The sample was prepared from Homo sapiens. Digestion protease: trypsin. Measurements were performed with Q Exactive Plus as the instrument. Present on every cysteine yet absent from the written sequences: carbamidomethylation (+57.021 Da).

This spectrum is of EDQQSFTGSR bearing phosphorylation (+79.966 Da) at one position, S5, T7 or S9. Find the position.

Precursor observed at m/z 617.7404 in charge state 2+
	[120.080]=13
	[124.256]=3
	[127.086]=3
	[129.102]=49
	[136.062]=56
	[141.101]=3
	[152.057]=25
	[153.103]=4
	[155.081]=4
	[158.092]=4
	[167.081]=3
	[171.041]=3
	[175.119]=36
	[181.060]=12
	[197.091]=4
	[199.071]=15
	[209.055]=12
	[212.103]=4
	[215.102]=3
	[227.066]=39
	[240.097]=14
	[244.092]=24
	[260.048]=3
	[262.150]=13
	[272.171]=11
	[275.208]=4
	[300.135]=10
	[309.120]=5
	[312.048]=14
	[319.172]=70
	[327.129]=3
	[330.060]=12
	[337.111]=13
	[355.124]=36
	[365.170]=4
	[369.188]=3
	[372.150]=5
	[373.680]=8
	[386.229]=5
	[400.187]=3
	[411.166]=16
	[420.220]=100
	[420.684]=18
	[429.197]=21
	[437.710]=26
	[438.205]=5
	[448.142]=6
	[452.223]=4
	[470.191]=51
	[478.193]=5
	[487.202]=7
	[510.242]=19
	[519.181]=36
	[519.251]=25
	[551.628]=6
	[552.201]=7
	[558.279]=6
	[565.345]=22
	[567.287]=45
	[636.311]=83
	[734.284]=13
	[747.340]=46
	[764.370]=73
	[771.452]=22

The modification resides on S5; written in full, EDQQS[Phospho]FTGSR. Checked against y(4) at 420.220 and y(5) at 567.287: S5 fits, no fit for T7. Agreement with y(3) at 319.172, y(4) at 420.220 and y(5) at 567.287 is found for S5 but not for S9.

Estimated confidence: secure
Peak annotations: [(175.119, "y(1)"), (262.150, "y(2)"), (319.172, "y(3)"), (420.220, "y(4)"), (567.287, "y(5)"), (734.284, "y(6)"), (158.092, "y(1)-17"), (636.311, "y(6)-98"), (764.370, "y(7)-98"), (227.066, "b(2)-18"), (355.124, "b(3)-18"), (244.092, "internal-DQ"), (372.150, "internal-DQQ"), (120.080, "imm F")]